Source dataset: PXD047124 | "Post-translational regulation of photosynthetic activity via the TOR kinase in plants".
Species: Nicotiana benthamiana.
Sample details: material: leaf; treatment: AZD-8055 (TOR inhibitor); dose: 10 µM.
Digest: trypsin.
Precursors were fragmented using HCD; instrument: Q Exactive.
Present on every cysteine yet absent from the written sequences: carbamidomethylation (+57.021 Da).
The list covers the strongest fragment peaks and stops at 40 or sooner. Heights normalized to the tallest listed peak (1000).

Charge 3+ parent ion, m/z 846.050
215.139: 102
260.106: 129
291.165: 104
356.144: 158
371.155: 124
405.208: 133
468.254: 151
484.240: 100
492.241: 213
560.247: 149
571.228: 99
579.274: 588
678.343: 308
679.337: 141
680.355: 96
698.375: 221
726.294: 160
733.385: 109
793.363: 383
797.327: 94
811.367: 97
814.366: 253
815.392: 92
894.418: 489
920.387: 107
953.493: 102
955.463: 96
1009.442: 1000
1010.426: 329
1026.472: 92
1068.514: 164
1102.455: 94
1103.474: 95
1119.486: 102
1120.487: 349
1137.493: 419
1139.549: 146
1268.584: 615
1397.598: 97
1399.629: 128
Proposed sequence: ITKPEEPSADAEMQDTDVSSNSGK (0.99)
Matched intensity: 80% | Bonds covered: 15 of 23 | From protein: Nuclear pore complex protein TPRa (NbTPRa, W6JLY5) | Measured neutral mass: 2535.128 Da
Fragment ions:
| m/z | ion |
|---|---|
| 1009.44 | y10 |
| 1268.58 | b12 |
| 579.27 | y6 |
| 894.42 | y9 |
| 1137.49 | y11 |
| 793.36 | y8 |
| 1120.49 | y11-NH3 |
| 678.34 | y7 |
| 698.38 | b6 |
| 492.24 | y5 |
| 1068.51 | b10 |
| 726.29 | y14-NH3++ |
| 356.14 | int PEE |
| 468.25 | b9-H2O++ |
| 560.25 | y11-H2O++ |
| 1139.55 | b11 |
| 405.21 | y4 |
| 260.11 | int MQ |
| 1399.63 | b13 |
| 371.16 | int PSAD |
| 291.17 | y3 |
| 1119.49 | y11-H2O |
| 215.14 | b2 |
| 953.49 | b9 |
| 484.24 | int KPEE |
| 1397.60 | y13 |
| 680.36 | b6-H2O |